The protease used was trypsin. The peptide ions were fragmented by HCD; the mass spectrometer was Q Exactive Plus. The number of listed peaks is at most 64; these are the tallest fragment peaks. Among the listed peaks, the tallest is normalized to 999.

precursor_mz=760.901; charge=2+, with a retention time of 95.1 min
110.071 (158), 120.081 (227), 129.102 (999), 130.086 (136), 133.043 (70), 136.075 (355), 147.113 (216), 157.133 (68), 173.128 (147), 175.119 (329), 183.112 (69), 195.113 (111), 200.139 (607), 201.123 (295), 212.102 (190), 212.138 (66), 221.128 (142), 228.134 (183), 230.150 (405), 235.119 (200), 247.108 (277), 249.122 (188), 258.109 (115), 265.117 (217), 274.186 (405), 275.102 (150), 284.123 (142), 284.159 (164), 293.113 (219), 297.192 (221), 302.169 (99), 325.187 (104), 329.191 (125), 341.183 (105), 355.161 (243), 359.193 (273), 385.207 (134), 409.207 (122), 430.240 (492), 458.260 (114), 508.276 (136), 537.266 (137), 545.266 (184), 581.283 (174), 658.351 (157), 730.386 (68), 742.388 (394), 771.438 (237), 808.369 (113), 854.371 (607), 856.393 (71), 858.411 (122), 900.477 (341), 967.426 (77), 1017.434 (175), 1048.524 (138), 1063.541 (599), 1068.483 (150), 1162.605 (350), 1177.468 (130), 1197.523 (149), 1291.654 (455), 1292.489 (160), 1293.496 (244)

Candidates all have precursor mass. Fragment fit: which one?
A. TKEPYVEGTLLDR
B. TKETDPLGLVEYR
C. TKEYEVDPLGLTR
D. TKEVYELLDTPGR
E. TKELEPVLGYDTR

Best fit: D
In terms of matched b and y ions, the counts are 5 for A, 5 for B, 6 for C, 13 for D and 5 for E.

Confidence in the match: high
Ion assignments:
ion	m/z
immonium Y	136.075
y1	175.119
b2-H2O	212.138
b2	230.150
y3	329.191
b3-H2O	341.183
b3	359.193
y4	430.240
b4	458.260
y5	545.266
y6	658.351
y7	771.438
y8	900.477
y9	1063.541
y10	1162.605
y11	1291.654